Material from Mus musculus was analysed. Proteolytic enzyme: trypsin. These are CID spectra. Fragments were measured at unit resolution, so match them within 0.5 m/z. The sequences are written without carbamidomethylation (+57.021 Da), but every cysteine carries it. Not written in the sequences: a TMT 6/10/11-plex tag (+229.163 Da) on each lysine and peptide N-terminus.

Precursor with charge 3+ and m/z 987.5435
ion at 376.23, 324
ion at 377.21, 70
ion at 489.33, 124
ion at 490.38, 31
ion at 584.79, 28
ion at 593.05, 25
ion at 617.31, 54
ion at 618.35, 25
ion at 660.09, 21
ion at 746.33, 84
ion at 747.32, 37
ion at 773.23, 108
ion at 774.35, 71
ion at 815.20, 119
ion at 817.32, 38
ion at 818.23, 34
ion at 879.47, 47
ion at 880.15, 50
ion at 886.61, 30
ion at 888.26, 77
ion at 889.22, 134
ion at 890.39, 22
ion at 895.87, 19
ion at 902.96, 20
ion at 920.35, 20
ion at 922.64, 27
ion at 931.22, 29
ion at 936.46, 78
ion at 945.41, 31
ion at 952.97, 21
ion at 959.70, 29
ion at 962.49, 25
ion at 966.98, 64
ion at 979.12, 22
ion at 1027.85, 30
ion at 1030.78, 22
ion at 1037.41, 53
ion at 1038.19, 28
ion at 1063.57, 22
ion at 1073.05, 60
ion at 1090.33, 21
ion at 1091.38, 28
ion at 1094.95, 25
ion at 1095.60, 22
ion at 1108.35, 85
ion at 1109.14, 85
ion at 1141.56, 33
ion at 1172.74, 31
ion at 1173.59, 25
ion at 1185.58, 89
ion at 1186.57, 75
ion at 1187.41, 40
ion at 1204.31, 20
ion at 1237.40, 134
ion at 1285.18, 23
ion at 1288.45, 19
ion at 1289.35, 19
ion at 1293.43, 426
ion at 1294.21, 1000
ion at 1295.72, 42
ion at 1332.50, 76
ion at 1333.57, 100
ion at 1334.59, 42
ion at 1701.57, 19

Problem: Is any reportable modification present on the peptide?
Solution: The answer is no.

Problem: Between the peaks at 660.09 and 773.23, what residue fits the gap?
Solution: The distance between the peaks is 113.14, which fits the residue mass of leucine or isoleucine (L/I), 113.08.

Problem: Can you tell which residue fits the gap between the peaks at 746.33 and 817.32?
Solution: The distance between the peaks is 70.99, which fits the residue mass of alanine (A), 71.04.

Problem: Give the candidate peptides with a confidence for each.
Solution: SSQGAIDPSLFPSQILCLAEQIK [0.99]

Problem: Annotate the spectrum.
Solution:
376.23,y1
377.21,y1+i
489.33,y2
490.38,y2+i
617.31,y3
618.35,y3+i
660.09,b5
746.33,y4
747.32,y4+i
773.23,b6
815.20,y12^2
817.32,y5
1063.57,b18-H2O^2
1090.33,y7
1108.35,b19^2
1172.74,b20^2
1185.58,b10
1293.43,b22^2
1332.50,b11

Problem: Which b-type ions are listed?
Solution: b5, b6, b10, b11, b19, b20 and b22.

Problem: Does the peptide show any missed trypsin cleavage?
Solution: Count: 0.

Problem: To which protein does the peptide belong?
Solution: Cytoplasmic dynein 2 heavy chain 1 (Dync2h1, Q45VK7), residues 1524 to 1546.

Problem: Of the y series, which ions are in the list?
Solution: y1, y2, y3, y4, y5, y7 and y12.